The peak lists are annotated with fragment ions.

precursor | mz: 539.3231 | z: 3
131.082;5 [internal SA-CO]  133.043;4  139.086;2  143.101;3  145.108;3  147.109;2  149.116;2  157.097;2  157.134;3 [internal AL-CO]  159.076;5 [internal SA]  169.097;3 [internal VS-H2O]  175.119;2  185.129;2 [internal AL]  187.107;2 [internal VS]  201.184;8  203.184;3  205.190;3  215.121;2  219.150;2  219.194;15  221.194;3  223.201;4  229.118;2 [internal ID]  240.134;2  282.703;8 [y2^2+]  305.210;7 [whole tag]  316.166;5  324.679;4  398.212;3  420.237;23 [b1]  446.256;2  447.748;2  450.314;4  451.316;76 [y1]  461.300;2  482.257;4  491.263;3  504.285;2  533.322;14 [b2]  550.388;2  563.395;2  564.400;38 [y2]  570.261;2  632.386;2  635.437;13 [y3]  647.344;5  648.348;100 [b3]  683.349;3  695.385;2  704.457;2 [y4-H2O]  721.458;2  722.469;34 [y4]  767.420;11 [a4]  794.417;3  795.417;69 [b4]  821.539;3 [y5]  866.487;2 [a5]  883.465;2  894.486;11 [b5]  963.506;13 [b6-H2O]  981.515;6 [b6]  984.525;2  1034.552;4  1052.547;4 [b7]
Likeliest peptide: [iTRAQ8plex]-DIDFVSALK[iTRAQ8plex]
Conf.: confident, 99%
Calculated monoisotopic mass: 1614.9442 Da; Share of listed intensity explained: 79%; Bond coverage: 8 of 8; Neutral mass: 1614.947 Da

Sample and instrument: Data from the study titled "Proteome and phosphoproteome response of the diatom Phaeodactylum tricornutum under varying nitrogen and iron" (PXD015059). The material is from Phaeodactylum tricornutum. Experimental condition: material: cells. Protein digestion was performed with trypsin. What were the spectra measured on? LTQ Orbitrap Velos.